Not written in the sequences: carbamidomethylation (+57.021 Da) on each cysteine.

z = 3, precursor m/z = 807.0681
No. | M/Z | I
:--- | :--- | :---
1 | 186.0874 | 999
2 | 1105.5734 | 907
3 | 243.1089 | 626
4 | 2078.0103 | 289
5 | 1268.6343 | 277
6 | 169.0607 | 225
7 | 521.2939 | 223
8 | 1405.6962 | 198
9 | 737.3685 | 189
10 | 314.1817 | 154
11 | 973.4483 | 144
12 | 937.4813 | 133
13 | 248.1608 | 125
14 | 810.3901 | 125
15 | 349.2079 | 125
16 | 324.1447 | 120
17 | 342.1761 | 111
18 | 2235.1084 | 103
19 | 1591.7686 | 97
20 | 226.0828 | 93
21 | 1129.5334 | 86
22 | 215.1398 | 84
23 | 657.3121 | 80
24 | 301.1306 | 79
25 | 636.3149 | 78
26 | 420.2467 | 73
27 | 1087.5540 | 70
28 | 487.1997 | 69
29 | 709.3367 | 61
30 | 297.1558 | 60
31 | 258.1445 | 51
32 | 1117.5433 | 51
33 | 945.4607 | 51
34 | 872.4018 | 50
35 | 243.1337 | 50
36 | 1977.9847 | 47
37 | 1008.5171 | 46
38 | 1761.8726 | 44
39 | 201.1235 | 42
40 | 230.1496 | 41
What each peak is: 248.16 y2 +TK; 349.21 y3 +T; 420.25 y4 +A; 521.29 y5 +T; 636.31 y6 +D; 737.37 y7 +T; 937.48 y9 +SI; 1008.52 y10 +A; 1105.57 y11 +P; 1268.63 y12 +Y; 1405.70 y13 +H; 1591.77 y14 +W; 1761.87 y16 +GL; 945.46 y17++ +Q; 2078.01 y19 +TS; 1117.54 y21++ +GV; 186.09 b2 +NA; 243.11 b3 +G; 342.18 b4 +V; 230.15 y2-H2O; 1087.55 y11-H2O; 169.06 b2-NH3; 226.08 b3-NH3; 314.18 a4; 201.12 int(VT); 215.14 int(IT); 258.14 int(GVT); 301.13 int(HY); 324.14 int(WH)
Top hit: NAGVTSQGLWHYPASITDTATTK
Confidence: 99%
Also possible: none
Modified residues: none
Monoisotopic mass: 2418.1816 Da
Explained intensity: 86%
Bond coverage: 17 of 22
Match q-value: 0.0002

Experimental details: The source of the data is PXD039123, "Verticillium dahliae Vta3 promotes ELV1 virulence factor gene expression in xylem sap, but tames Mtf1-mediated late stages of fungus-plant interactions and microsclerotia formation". The sample comes from Verticillium dahliae JR2. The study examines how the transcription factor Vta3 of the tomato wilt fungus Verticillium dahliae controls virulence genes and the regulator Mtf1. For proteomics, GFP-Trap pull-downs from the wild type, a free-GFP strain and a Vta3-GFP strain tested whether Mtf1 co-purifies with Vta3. Recorded for this sample: strain: JR2; material: mycelium; medium: potato dextrose medium; time: 5 days growth; extract: GFP-Trap pull-down eluate. Digestion: trypsin. Run on Q Exactive HF. Charge deconvolution was applied to those fragments whose charge was readable.